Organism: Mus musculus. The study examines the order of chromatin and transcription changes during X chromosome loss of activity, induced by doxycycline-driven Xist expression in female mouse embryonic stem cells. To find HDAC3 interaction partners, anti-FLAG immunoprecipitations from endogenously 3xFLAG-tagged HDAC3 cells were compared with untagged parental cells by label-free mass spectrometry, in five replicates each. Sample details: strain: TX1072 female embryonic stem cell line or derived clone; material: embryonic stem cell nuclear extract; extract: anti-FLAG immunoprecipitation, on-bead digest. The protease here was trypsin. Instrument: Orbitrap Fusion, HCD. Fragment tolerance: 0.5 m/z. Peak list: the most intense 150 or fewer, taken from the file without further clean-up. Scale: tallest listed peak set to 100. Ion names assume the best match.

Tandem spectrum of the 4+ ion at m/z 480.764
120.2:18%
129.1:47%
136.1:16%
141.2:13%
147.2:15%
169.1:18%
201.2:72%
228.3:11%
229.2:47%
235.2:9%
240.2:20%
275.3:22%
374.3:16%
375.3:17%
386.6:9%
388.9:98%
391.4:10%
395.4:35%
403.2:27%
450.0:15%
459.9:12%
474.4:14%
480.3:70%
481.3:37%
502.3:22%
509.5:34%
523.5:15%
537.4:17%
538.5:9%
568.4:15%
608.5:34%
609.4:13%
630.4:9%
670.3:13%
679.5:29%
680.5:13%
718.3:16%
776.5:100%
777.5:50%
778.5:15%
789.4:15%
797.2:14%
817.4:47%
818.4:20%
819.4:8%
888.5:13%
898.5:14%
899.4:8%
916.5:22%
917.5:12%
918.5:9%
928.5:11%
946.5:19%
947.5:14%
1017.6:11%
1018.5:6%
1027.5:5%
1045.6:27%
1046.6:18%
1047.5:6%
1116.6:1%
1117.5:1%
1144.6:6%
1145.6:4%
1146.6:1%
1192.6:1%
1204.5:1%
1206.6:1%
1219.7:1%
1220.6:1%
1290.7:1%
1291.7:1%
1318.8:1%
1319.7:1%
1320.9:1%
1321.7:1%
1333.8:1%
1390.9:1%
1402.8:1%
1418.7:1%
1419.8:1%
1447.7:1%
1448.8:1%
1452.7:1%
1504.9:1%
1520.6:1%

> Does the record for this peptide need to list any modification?
No, nothing to report.

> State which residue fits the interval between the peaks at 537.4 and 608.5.
Delta = 71.1; match: alanine (A) (residue mass 71.0).

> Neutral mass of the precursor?
Computed: 1919.027 Da. Method: (m/z − 1.00728) × 4.

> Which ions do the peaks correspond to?
120.2 Imm-F | 129.1 y1-H2O | 136.1 Imm-Y | 147.2 y1 | 201.2 a2 | 229.2 b2 | 275.3 y2 | 374.3 y3 | 388.9 y7²⁺ | 450.0 b8²⁺ | 523.5 b9²⁺ | 537.4 y4 | 608.5 y5 | 609.4 y5+i | 679.5 y6 | 680.5 y6+i | 776.5 y7 | 777.5 y7+i | 797.2 y14²⁺ | 898.5 b8 | 899.4 b8+i | 1027.5 b9-H2O | 1045.6 b9 | 1046.6 b9+i | 1144.6 b10 | 1145.6 b10+i

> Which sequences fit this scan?
- VEVNDRQGFVPAAYVKK - 99%

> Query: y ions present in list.
y1, y2, y3, y4, y5, y6, y7 and y14.

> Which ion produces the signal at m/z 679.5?
The ion observed at m/z 679.5 is y6. It represents the last 6 residues (AAYVKK), charge 1+.

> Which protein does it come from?
Spectrin alpha chain, non-erythrocytic 1 (Sptan1, P16546), residues 1007 to 1023.